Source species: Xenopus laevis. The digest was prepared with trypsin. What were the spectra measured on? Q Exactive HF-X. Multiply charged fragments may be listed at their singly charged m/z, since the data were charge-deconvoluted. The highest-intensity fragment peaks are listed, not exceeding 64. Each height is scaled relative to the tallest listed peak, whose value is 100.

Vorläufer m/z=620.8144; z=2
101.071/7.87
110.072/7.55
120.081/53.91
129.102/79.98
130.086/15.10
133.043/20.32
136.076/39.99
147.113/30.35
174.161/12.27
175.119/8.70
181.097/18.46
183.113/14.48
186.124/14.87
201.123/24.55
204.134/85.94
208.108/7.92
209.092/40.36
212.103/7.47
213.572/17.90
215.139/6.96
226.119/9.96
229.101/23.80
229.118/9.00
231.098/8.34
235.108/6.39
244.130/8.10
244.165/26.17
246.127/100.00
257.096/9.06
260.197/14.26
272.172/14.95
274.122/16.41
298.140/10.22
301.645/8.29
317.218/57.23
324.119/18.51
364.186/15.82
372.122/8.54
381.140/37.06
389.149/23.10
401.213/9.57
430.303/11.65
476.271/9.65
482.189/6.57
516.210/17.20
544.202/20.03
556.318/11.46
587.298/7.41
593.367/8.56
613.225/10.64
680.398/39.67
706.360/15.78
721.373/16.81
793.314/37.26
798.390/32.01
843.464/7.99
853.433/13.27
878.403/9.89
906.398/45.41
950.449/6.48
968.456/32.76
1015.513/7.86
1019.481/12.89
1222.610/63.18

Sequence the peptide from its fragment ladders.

In neutral form, the 2+ precursor at m/z 620.8144 has a mass of 1239.614 Da.

y ions, from the C-terminus, starting at water plus a proton (19.018):
y1 147.113: +128.095 = K
y2 204.134: +57.021 = G
y3 317.218: +113.084 = L/I
y4 430.303: +113.085 = L/I
y5 593.367: +163.064 = Y
y6 680.398: +87.031 = S
y7 843.464: +163.066 = Y
y9 1015.513: +172.049 = a gap that fits D + G (order open)
What is left from the last y ion to MH+: 225.11 = a gap that fits P + Q (order open)

Putting the steps together: [gap 225.11][gap 172.049]YSYLLGK. This is not a full sequence. L = Leu or Ile.

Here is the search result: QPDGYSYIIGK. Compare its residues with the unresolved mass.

225.11 = QP (calculated 225.111)
172.049 = DG (calculated 172.048)
Its calculated mass is 1239.614 Da, and the precursor gives 1239.614.

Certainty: 0.99
Explained peaks:
- 101.07: a1
- 129.10: y1-H2O
- 130.09: y1-NH3
- 136.08: Imm-Y
- 147.11: y1
- 186.12: y2-H2O
- 204.13: y2
- 208.11: b2-H2O
- 209.09: b2-NH3
- 226.12: b2
- 317.22: y3
- 324.12: b3-NH3
- 364.19: internal SYI
- 381.14: b4-NH3
- 430.30: y4
- 544.20: b5-NH3
- 593.37: y5
- 680.40: y6
- 793.31: b7-H2O
- 843.46: y7
- 906.40: b8-H2O
- 1015.51: y9
- 1019.48: b9-H2O